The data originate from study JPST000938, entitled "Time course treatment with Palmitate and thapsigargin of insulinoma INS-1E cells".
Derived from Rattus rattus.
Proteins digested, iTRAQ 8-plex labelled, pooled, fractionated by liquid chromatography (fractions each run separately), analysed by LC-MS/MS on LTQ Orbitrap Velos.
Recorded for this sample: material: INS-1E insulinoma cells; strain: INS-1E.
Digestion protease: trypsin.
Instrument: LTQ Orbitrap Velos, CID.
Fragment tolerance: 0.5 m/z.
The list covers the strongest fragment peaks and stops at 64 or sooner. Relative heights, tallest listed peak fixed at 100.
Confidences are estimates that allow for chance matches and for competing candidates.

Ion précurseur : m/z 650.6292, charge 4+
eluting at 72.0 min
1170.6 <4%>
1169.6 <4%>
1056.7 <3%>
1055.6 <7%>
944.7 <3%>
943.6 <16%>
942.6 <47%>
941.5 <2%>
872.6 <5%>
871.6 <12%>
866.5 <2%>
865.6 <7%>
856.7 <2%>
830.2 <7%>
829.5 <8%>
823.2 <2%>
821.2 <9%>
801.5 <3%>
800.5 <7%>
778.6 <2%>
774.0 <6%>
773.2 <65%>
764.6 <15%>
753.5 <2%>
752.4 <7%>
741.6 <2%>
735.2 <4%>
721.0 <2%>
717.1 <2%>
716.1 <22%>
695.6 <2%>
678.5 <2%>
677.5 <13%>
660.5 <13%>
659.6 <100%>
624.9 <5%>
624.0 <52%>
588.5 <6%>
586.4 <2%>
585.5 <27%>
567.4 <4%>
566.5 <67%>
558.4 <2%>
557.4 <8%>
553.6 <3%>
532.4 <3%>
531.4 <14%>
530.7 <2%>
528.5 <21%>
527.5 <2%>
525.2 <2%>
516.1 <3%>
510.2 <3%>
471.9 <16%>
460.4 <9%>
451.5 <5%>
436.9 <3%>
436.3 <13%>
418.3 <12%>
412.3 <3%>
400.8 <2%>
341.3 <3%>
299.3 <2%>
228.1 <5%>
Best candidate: (itraq8)-LLGPDAAINLADPDGALAK(itraq8)R [confident, 99%]
Formula: C101[13C]14H195N31[15N]2O34; Monoisotopic mass: 2598.4955 Da; Precursor mass error: -3.0 ppm; Share of listed intensity explained: 78%; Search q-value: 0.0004; Precursor neutral mass: 2598.488 Da
Annotated peaks: 418.3: b1, 436.3: b6^2, 460.4: y6^2, 471.9: b7^2 or y11-H2O^3, 528.5: b8^2, 531.4: b2, 532.4: b2 13C, 566.5: y8^2, 585.5: b9^2, 588.5: b3, 624.0: y9^2, 659.6: y10^2, 677.5: b11^2, 716.1: y11^2, 773.2: y12^2, 800.5: b5, 801.5: b5 13C, 829.5: y13^2, 871.6: b6, 872.6: b6 13C, 942.6: b7, 943.6: b7 13C, 1055.6: b8, 1056.7: b8 13C, 1169.6: b9